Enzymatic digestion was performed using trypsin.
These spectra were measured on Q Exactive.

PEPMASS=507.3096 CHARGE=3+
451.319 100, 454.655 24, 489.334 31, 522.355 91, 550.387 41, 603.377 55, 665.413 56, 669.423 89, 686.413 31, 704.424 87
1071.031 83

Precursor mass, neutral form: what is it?
(m/z − 1.00728) × 3 = 1518.907 Da.

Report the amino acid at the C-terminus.
The residue is lysine (K).

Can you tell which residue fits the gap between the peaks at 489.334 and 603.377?
It works out to 114.043, which fits asparagine (N) (residue mass 114.043).

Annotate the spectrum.
451.32 -> y1, 522.36 -> y2, 669.42 -> y3, 489.33 -> b2, 603.38 -> b3, 704.42 -> b4, 686.41 -> b4-18

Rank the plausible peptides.
(tmtpro)-AINTFFAK(tmtpro) - secure

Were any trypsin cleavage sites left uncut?
No, none.

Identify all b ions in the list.
b2, b3 and b4.

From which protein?
La-related protein 4 (LARP4, Q71RC2), residues 273 to 280.

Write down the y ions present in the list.
y1, y2 and y3.